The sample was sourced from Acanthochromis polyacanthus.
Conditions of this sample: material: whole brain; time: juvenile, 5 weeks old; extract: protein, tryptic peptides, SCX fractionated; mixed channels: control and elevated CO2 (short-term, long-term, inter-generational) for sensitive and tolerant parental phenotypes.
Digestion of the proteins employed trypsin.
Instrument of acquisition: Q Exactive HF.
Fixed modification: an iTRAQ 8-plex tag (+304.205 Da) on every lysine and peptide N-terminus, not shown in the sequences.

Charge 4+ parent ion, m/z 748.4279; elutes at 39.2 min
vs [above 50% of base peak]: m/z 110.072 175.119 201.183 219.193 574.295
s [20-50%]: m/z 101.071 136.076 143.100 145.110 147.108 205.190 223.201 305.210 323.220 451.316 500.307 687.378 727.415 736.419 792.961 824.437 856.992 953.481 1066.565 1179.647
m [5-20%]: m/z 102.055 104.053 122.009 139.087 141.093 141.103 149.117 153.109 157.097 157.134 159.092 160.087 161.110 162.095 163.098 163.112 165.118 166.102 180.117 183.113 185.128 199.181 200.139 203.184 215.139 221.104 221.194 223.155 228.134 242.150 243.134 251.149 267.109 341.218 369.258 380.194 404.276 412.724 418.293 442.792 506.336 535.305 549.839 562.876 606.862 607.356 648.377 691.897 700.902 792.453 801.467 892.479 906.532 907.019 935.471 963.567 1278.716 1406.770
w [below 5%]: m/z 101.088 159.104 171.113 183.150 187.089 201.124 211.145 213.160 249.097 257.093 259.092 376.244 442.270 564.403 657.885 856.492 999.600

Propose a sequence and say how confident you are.
1. KFDVNTSAIQVLIEHIGNLDR	high, 99%

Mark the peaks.
101.07 = immonium Q, 102.06 = immonium E, 110.07 = immonium H, 157.13 = internal-AI-CO, 171.11 = internal-IG, 175.12 = y(1), 185.13 = internal-AI, 200.14 = internal-QV-CO, 213.16 = internal-VL, 215.14 = internal-IE-CO, 223.16 = internal-HI-CO, 228.13 = internal-QV, 242.15 = internal-IQ, 243.13 = internal-IE, 249.10 = internal-EH-H2O, 251.15 = internal-HI, 267.11 = internal-EH, 305.21 = whole tag, 341.22 = internal-IQV, 369.26 = b(1) 2+, 380.19 = internal-IEH, 412.72 = y(7) 2+, 442.79 = b(2) 2+, 500.31 = b(3) 2+, 549.84 = b(4) 2+, 574.30 = y(5), 606.86 = b(5) 2+, 648.38 = b(6)-H2O 2+, 687.38 = y(6), 691.90 = b(7)-H2O 2+, 700.90 = b(7) 2+, 727.42 = b(8)-H2O 2+, 736.42 = b(8) 2+, 792.96 = b(9) 2+, 824.44 = y(7), 856.99 = b(10) 2+, 906.53 = b(11) 2+, 935.47 = y(8)-H2O, 953.48 = y(8), 999.60 = b(3), 1066.57 = y(9), 1179.65 = y(10), 1278.72 = y(11), 1406.77 = y(12)